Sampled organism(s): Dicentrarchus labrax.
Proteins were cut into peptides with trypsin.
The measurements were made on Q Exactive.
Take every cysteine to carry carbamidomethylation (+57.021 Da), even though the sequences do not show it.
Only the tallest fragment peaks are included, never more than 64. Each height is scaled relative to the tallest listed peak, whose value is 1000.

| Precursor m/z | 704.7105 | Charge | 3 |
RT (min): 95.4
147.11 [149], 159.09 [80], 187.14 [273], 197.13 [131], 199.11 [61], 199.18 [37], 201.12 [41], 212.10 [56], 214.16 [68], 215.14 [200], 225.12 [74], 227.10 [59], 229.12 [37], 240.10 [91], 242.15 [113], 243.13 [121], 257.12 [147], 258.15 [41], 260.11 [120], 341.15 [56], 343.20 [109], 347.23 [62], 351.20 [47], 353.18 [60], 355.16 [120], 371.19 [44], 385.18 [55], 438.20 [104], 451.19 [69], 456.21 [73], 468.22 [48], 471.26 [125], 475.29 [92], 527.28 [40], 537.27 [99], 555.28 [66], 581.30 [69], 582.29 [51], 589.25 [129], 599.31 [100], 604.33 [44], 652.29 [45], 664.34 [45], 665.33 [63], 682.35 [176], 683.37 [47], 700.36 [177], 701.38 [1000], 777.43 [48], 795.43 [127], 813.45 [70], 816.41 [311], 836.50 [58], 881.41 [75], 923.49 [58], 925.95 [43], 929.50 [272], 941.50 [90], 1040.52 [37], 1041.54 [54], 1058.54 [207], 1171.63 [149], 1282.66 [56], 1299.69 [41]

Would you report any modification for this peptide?
Modifications to report: none.

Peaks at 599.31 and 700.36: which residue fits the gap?
The two peaks differ by 101.05; this matches threonine (T), residue mass 101.05.

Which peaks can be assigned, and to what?
147.11 y1 | 187.14 a2 | 197.13 b2-18 | 199.11 int(PE-28) | 201.12 int(TV) | 214.16 int(LQ-28) | 215.14 b2 | 225.12 int(IE-18) | 227.10 int(PE) | 229.12 int(ID) | 242.15 int(LQ) | 243.13 int(IE) | 257.12 int(QQ) | 343.20 b3 | 347.23 y3 | 351.20 y6(2+) | 353.18 int(QIE-18) | 355.16 int(PEQ) | 371.19 int(QIE) | 385.18 int(QQQ) | 456.21 int(PEQT) | 471.26 b4 | 475.29 y4 | 555.28 int(PEQTV) | 581.30 b5-18 | 582.29 b5-17 | 599.31 b5 | 604.33 y5 | 682.35 b6-18 | 683.37 y6-18 | 700.36 b6 | 701.38 y6 | 795.43 b7-18 | 813.45 b7 | 816.41 y7 | 923.49 b8-18 | 929.50 y8 | 941.50 b8 | 1040.52 y9-18 | 1058.54 y9 | 1171.63 y10 | 1282.66 y11-17 | 1299.69 y11

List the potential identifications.
TLQQQTIQIEIDPEQTVK
Estimated confidence: 99%
Close rivals: n/a

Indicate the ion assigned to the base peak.
That's y6 at m/z 701.38, in other words the last 6 residues (PEQTVK), charge 1+.

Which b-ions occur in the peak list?
b2, b3, b4, b5, b6, b7 and b8.

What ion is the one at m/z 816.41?
The m/z 816.41 peak is y7, meaning the last 7 residues (DPEQTVK), charge 1+.